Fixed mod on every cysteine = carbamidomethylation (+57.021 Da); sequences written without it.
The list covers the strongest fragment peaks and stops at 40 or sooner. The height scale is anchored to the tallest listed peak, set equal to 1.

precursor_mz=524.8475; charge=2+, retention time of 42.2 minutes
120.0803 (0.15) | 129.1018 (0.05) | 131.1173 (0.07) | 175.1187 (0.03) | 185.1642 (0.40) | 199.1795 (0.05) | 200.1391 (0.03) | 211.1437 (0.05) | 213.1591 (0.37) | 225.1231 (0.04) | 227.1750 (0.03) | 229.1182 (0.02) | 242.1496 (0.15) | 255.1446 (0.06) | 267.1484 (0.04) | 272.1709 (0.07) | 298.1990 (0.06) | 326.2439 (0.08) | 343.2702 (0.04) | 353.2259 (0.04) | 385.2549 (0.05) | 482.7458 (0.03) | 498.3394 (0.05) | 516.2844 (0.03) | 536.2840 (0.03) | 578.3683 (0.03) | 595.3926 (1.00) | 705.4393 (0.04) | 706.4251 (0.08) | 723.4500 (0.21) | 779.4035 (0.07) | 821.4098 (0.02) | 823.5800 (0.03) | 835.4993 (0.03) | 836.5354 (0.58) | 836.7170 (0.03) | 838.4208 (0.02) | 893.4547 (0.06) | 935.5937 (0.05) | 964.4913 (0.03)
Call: IVLQPLLPR
Confidence in the match: 99%
Other possibilities: none close
Elemental formula: C50H89N13O11
Mass error: -0.0 ppm
Explained intensity: 79%
Bonds covered: 8 of 8
Source protein: Pre-mRNA-splicing factor SNU114 (SNU114, P36048)
Residues: 605-613
Residues the ladder does not order: none
Fragment matches: 175.1187 is y(1), 185.1642 is a(2), 199.1795 is int(LL-CO), 211.1437 is int(PL), 213.1591 is b(2), 227.1750 is int(LL), 242.1496 is int(LQ), 255.1446 is y(2)-NH3, 272.1709 is y(2), 298.1990 is y(5)²⁺, 326.2439 is b(3), 385.2549 is y(3), 498.3394 is y(4), 578.3683 is y(5)-NH3, 595.3926 is y(5), 706.4251 is y(6)-NH3, 723.4500 is y(6), 836.5354 is y(7), 935.5937 is y(8)

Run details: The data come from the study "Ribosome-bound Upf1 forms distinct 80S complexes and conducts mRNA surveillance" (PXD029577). The sample analysed here came from Saccharomyces cerevisiae. Recorded for this sample: method: Orbitrap Fusion Lumos, C-terminal FLAG tag dataset. For digestion, trypsin was used.